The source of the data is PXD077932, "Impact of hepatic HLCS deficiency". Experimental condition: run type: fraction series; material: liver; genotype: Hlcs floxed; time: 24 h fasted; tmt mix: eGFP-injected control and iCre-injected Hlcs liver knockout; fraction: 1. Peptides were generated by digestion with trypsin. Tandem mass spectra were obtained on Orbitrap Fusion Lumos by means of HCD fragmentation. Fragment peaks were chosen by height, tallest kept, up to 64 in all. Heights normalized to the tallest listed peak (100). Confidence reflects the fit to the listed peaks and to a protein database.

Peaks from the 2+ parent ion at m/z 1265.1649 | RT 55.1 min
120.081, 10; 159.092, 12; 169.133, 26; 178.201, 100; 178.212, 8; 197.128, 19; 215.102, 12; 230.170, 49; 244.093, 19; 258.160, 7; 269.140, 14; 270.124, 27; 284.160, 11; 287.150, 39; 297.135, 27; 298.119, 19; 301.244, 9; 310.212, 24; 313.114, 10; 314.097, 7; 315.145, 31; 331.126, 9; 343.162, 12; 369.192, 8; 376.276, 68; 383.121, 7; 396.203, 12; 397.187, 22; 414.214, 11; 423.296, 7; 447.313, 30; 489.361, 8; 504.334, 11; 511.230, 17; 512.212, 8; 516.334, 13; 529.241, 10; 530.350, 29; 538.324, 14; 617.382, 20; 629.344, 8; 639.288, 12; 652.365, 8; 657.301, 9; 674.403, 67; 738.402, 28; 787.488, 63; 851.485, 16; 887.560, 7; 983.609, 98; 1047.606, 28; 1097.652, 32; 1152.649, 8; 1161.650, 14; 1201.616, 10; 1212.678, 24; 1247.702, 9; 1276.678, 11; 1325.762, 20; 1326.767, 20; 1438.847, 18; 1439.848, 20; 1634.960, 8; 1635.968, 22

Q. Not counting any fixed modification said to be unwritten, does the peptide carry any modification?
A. Yes, it bears oxidation on M19 and a TMT 6/10/11-plex tag on K21.

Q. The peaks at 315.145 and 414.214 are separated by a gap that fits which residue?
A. A difference of 99.069 is observed; it matches valine (V), residue mass 99.068.

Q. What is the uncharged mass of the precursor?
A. 2528.315 Da, i.e. (m/z − 1.00728) × 2.

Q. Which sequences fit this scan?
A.
1) QWVDQSSPVLLDNPVLGSM[+15.9949]AK[+229.1629] | secure

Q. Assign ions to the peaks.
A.
imm W 159.092
intact tag 230.170
internal SPV 284.160
a2 287.150
b2-H2O 297.135
b2-NH3 298.119
internal PVL 310.212
internal DQS-H2O 313.114
b2 315.145
internal DQS 331.126
internal VDQ 343.162
y1 376.276
b3-H2O 396.203
b3-NH3 397.187
b3 414.214
internal PVLL 423.296
y2 447.313
b4-H2O 511.230
b4-NH3 512.212
b4 529.241
y3-CH4SO 530.350
internal PVLLD 538.324
y4-CH4SO 617.382
b5-H2O 639.288
internal PVLLDN 652.365
b5 657.301
y5-CH4SO 674.403
y5 738.402
y6-CH4SO 787.488
y6 851.485
y8-CH4SO 983.609
y8 1047.606
y9-CH4SO 1097.652
y9 1161.650
y10-CH4SO 1212.678
y10 1276.678
y11-CH4SO 1325.762
y11-CH4SO iso1 1326.767
y12-CH4SO 1438.847
y12-CH4SO iso1 1439.848
y14-CH4SO 1634.960

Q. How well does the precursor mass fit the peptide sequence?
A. m/z calculated: 1265.1647. Resulting error: +0.2 ppm.

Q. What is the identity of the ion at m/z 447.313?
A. The peak at m/z 447.313 is the ion y2, which here means the last 2 residues (AK), charge 1+.

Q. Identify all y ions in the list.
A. y1, y2, y5, y6, y8, y9 and y10.